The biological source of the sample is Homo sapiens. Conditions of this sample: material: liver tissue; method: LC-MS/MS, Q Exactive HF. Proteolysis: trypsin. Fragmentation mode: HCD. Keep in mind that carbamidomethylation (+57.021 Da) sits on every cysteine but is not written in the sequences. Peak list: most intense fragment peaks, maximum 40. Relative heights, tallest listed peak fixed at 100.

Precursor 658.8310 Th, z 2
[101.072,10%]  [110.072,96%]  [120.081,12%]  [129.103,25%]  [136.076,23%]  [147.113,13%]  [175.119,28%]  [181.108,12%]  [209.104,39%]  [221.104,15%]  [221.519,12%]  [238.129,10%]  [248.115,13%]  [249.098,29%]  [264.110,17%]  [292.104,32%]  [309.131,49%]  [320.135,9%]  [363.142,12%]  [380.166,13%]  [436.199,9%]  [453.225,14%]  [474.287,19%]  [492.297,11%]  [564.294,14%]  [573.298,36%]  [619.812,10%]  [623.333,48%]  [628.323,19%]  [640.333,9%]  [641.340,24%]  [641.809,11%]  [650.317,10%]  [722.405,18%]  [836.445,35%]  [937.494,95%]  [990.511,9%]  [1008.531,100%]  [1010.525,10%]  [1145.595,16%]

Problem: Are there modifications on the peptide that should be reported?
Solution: Yes, list carbamylation on the N-terminus.

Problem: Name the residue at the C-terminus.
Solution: Arginine (R).

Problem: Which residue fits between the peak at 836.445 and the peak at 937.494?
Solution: gap=101.049; residue=threonine (T); residue mass=101.048

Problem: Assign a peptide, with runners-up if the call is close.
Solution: (carb)-QHATNVGIMFR - 99%

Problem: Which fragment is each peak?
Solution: 175.119 [y1], 453.225 [y3], 623.333 [y5], 722.405 [y6], 836.445 [y7], 937.494 [y8], 1008.531 [y9], 1145.595 [y10], 573.298 [y10++], 309.131 [b2], 380.166 [b3], 436.199 [y3-NH3], 990.511 [y9-H2O], 564.294 [y10-H2O++], 292.104 [b2-NH3], 363.142 [b3-NH3], 650.317 [precursor-NH3++], 181.108 [internal HA-CO], 209.104 [internal HA], 101.072 [imm. Q], 110.072 [imm. H], 120.081 [imm. F]

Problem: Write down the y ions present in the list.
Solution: y1, y3, y5, y6, y7, y8, y9 and y10.

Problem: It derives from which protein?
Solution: Fumarylacetoacetase (FAH, P16930), residues 132 to 142.

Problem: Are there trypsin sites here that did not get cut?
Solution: None were missed.

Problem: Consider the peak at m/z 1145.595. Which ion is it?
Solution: The ion observed at m/z 1145.595 is y10. It represents the last 10 residues (HATNVGIMFR), charge 1+.